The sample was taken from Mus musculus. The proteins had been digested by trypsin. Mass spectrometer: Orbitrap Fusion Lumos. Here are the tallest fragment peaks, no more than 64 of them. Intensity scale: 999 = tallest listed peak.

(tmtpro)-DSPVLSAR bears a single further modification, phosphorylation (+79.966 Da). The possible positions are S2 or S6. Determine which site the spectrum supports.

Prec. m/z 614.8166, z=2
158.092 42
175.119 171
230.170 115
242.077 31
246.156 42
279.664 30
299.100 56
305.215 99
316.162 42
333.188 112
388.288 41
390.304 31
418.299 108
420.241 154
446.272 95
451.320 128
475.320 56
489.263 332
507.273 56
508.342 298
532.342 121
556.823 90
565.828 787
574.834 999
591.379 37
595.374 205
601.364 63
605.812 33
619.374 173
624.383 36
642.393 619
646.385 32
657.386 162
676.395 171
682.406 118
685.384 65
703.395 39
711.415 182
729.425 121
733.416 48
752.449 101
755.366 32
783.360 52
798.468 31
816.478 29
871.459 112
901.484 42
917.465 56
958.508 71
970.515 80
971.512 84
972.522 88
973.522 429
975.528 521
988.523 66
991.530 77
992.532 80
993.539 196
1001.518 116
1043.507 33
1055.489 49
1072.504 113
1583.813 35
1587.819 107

y3 at 333.188, y4 at 446.272 and y6 at 642.393 will fit S2 but will not fit S6. The modification lies on S2, hence (tmtpro)-DS(ph)PVLSAR.

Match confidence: 99%
Peaks accounted for: y1 = 175.119 | y2 = 246.156 | y3 = 333.188 | y4 = 446.272 | y6 = 642.393 | b1 = 420.241 | b4 = 783.360 | y1-NH3 = 158.092 | y3-NH3 = 316.162 | y6-H2O = 624.383 | y7-H3PO4 = 711.415 | b2-H3PO4 = 489.263 | b4-H3PO4 = 685.384 | b5-H3PO4 = 798.468 | a4 = 755.366 | precursor-H3PO4 2+ = 565.828 | precursor-H2O 2+ = 605.812 | intact tag = 305.215